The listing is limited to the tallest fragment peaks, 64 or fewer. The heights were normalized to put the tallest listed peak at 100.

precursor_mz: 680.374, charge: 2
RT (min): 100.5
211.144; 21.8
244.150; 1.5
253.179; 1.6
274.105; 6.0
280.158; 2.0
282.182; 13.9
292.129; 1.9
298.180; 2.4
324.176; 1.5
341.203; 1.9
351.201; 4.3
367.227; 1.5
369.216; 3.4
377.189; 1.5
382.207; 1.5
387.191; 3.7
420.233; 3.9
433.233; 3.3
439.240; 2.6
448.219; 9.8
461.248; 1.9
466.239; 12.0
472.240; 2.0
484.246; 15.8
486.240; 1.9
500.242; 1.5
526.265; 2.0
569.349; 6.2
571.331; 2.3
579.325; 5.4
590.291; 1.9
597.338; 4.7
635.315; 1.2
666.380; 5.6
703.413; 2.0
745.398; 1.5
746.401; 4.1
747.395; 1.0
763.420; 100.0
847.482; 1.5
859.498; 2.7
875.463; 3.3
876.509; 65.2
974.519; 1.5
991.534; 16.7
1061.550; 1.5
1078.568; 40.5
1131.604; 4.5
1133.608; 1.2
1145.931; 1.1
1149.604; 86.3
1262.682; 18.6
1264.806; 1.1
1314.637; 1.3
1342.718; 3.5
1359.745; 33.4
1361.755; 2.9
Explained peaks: {"b2": 211.144, "internal ASD": 274.105, "b3": 282.182, "internal YQ": 292.129, "internal LPS": 298.180, "b4-18": 351.201, "b4": 369.216, "y6(2+)": 382.207, "internal LASD": 387.191, "y3": 466.239, "b5": 484.246, "y4": 579.325, "b6": 597.338, "y6-18": 745.398, "y6-17": 746.401, "y6": 763.420, "y7": 876.509, "y8-17": 974.519, "y8": 991.534, "y9-17": 1061.550, "y9": 1078.568, "y10-18": 1131.604, "y10": 1149.604, "y11": 1262.682, "prec": 1359.745}
Peptide matches:
- PLASDLPSLYQR (prob. 0.99)
PTMs: none
Formula: C61H98N16O19
Precursor neutral mass: 1358.733 Da
Residues the ladder does not order: P7-S8, Y10-R12

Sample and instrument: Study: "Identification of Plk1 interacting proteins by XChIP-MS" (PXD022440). The biological material was derived from Xenopus laevis. The sample: material: chromatin immunoprecipitate from sperm nuclei replicated in egg extract; extract: formaldehyde cross-linked chromatin immunoprecipitation, in-gel tryptic digest. The proteins underwent trypsin digestion. The mass spectrometer was TripleTOF 4600.